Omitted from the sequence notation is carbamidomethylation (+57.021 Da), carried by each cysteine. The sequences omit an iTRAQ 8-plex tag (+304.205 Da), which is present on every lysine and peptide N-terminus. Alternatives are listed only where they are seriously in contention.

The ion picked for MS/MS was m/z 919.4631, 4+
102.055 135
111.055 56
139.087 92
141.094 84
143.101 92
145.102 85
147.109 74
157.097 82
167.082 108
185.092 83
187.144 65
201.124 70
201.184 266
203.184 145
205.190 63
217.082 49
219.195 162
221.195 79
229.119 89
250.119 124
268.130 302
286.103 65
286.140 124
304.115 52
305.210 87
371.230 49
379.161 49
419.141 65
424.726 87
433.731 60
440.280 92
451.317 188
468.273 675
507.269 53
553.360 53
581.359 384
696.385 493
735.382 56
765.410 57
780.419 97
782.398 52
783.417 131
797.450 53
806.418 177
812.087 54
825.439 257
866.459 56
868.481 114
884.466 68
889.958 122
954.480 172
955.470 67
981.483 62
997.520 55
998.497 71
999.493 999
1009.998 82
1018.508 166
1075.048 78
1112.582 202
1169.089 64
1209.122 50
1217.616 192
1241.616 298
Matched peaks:
| m/z | ion |
|---|---|
| 999.493 | b6 |
| 468.273 | b1 |
| 696.385 | b3 |
| 581.359 | b2 |
| 268.130 | internal PST-H2O |
| 1241.616 | b8 |
| 825.439 | y10++ |
| 1112.582 | b7 |
| 1217.616 | y17++ |
| 451.317 | y1 |
| 954.480 | y12++ |
| 1018.508 | y13++ |
| 102.055 | imm E |
| 783.417 | b4 |
| 286.140 | internal PST |
| 889.958 | y11++ |
| 868.481 | y4 |
| 167.082 | internal PS-H2O |
| 780.419 | y3-NH3 |
| 440.280 | a1 |
| 229.119 | internal ID |
| 305.210 | tag ion |
| 185.092 | internal PS |
| 157.097 | internal PS-CO |
| 1009.998 | y13-NH3++ |
| 1075.048 | y14++ |
| 201.124 | internal ID-CO |
| 884.466 | b5 |
| 286.103 | internal DST-H2O |
| 419.141 | internal DSTD |
| 1169.089 | y16++ |
| 981.483 | b6-H2O |
| 765.410 | b4-H2O |
| 866.459 | b5-H2O |
| 997.520 | y5 |
| 812.087 | y17+++ |
| 797.450 | y3 |
| 553.360 | a2 |
| 782.398 | internal PVRYHE |
| 304.115 | internal DST |
| 217.082 | internal TD |
Possible peptides:
1. YIDSTDLEPSTLQEEPVRYHEAW[+31.9898]QK, 0.90
Calculated mass: 3673.8361 Da
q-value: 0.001

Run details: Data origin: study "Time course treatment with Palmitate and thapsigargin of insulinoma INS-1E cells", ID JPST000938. The sample comes from Rattus rattus. Conditions of this sample: material: INS-1E insulinoma cells; strain: INS-1E. Digested with trypsin. Mass spectrometer LTQ Orbitrap Velos, fragmentation HCD.